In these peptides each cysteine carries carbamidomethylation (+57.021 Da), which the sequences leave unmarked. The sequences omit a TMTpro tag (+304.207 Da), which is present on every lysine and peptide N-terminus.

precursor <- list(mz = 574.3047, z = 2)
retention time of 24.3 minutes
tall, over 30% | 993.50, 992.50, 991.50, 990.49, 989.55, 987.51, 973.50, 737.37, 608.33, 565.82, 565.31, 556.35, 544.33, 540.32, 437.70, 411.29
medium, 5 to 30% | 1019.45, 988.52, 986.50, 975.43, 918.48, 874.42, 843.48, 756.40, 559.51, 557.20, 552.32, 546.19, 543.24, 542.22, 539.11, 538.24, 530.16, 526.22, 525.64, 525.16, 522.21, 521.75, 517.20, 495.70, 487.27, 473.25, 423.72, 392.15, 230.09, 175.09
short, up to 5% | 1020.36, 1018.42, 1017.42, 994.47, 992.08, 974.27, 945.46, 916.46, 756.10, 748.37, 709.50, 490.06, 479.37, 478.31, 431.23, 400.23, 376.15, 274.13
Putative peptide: SSEEHVR (0.99)
Formula: C41[13C]7H79N13[15N]2O17; Share of listed intensity explained: 36%; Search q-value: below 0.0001; Taxon: Streptomyces formicae; Measured neutral mass: 1146.595 Da; Residues the ladder does not order: none
What each peak is: 175.09 y1; 274.13 y2; 411.29 y3; 540.32 y4; 756.40 y6; 392.15 b1; 479.37 b2; 608.33 b3; 737.37 b4; 874.42 b5; 437.70 b5++; 973.50 b6; 487.27 b6++; 522.21 y4-H2O; 945.46 a6; 565.31 precursor-H2O++

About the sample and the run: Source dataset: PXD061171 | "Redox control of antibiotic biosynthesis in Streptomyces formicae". Organism(s): Streptomyces formicae. The sample: material: whole-cell biomass; medium: SFM agar; time: 5 days growth. The protease used was trypsin. Fragmentation: CID; instrument: Orbitrap Eclipse. Fragments were measured at unit resolution, so match them within 0.5 m/z.